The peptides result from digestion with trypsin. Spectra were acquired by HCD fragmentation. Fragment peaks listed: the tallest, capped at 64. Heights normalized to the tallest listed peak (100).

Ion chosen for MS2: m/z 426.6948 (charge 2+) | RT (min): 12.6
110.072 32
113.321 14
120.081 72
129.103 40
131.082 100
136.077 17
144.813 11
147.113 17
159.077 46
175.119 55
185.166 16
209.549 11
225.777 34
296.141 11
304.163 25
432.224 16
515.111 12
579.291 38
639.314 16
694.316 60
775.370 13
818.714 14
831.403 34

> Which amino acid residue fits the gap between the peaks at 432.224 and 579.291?
The separation is 147.067, consistent with phenylalanine (F) at residue mass 147.068.

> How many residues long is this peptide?
Peptide length = 7 residues.

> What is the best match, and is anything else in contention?
SADFQER (very strong, 98%)

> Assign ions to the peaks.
{"immonium F": 120.08, "a2": 131.08, "b2": 159.08, "y1": 175.12, "y2": 304.16, "y3": 432.22, "y4": 579.29, "y5": 694.32}

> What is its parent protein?
NAD(P)H-quinone oxidoreductase subunit J, chloroplastic (ndhJ, Q95H60), residues 107 to 113 (other genes whose proteins hold it: 8).

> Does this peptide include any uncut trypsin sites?
Zero.

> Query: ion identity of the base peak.
The signal at m/z 131.082 is annotated a2: the first 2 residues (SA), charge 1+, minus CO.